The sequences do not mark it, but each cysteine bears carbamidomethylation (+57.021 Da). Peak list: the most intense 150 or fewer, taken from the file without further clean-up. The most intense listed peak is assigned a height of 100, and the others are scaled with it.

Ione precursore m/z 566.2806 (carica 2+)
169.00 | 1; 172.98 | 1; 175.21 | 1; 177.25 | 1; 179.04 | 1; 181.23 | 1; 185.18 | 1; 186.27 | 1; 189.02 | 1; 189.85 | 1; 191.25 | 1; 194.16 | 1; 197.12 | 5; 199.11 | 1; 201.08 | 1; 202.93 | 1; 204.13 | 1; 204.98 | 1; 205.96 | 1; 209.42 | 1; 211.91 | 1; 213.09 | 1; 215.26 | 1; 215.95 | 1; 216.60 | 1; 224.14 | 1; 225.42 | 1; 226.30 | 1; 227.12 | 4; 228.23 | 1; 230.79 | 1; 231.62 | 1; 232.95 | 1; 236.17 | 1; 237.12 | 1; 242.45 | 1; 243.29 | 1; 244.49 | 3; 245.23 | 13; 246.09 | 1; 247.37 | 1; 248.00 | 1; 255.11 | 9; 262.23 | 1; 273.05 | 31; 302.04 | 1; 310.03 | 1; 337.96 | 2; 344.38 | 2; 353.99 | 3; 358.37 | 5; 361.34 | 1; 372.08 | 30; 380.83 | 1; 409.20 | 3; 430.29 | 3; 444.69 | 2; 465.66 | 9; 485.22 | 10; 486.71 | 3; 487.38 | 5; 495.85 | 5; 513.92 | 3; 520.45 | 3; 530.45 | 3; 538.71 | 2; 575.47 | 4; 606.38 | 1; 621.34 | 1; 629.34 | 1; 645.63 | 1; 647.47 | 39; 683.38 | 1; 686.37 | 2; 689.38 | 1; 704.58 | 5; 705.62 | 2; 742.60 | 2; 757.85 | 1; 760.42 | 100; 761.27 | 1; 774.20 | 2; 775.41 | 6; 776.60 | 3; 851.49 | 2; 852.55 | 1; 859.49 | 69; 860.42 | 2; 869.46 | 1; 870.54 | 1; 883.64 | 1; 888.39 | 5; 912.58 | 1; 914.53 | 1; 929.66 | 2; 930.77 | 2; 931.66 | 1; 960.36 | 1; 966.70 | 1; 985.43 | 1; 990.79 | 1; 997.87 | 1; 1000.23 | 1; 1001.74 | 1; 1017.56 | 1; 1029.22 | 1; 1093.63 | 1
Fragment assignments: y3 +NPK (358.37); y4 +E (487.38); y5 +C (647.47); y6 +I (760.42); y7 +V (859.49); y7 2+ (430.29); y8 2+ +M (495.85); b2 +(ac)-VM (273.05); b3 +V (372.08); b4 +I (485.22); b7 +CEN (888.39); y2-NH3 (227.12); b2-H2O (255.11); a2 (245.23); a3 (344.38); y6 M+1 (761.27); y7 M+1 (860.42)
Possible peptides:
#1 (ac)-VMVICENPK (0.80)

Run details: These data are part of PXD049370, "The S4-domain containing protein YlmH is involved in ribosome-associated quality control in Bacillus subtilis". The sample was sourced from Bacillus subtilis subsp. subtilis str. 168. Conditions of this sample: strain: 168; material: cells; medium: LB; extract: anti-FLAG affinity pull-down, in-gel tryptic digest. The peptides result from digestion with trypsin. The experiment used Q Exactive Plus as its mass spectrometer. Fragments were measured at unit resolution, so match them within 0.5 m/z.